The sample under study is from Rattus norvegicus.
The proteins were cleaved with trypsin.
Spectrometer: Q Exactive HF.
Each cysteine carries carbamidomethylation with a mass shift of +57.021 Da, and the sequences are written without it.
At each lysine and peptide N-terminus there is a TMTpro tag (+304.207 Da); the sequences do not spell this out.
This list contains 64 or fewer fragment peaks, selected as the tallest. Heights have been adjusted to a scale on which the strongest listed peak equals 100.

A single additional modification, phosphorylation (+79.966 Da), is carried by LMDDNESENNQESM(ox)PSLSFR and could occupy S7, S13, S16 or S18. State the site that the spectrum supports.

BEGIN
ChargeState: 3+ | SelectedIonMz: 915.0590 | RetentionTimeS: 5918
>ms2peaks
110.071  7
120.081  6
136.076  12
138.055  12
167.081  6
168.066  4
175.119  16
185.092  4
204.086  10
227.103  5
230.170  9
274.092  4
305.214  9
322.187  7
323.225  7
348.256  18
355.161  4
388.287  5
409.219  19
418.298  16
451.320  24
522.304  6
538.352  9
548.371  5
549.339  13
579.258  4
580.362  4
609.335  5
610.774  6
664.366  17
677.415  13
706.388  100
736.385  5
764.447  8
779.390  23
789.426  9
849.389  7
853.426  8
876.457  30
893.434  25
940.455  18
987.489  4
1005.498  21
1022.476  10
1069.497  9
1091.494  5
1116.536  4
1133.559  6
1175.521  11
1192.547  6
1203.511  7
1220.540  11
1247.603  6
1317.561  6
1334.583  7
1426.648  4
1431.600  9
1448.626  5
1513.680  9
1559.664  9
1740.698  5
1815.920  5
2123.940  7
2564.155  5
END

Position of the modification: S7. Written out: LMDDNES(ph)ENNQESM(ox)PSLSFR. What is seen for y8 at 940.455 and y9 at 1069.497 fits S7 and does not fit S13. There is a fit between y6 at 706.388, y8 at 940.455 and y9 at 1069.497 and S7, and none between y6 at 706.388, y8 at 940.455 and y9 at 1069.497 and S16. Localization to S7 is in line with y3 at 409.219, y6 at 706.388 and y8 at 940.455; localization to S18 is not.

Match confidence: very high
Identified fragments:
| m/z | ion |
|---|---|
| 120.08 | imm. F |
| 167.08 | internal-PS-H2O |
| 175.12 | y1 |
| 185.09 | internal-PS |
| 305.21 | cleaved tag |
| 322.19 | y2 |
| 409.22 | y3 |
| 418.30 | b1 |
| 522.30 | y4 |
| 549.34 | b2 |
| 609.34 | y5 |
| 664.37 | b3 |
| 706.39 | y6 |
| 779.39 | b4 |
| 789.43 | y7-CH4SO |
| 853.43 | y7 |
| 876.46 | y8-CH4SO |
| 893.43 | b5 |
| 940.46 | y8 |
| 1005.50 | y9-CH4SO |
| 1022.48 | b6 |
| 1069.50 | y9 |
| 1091.49 | b7-H3PO4 |
| 1133.56 | y10-CH4SO |
| 1220.54 | b8-H3PO4 |
| 1247.60 | y11-CH4SO |
| 1334.58 | b9-H3PO4 |
| 1448.63 | b10-H3PO4 |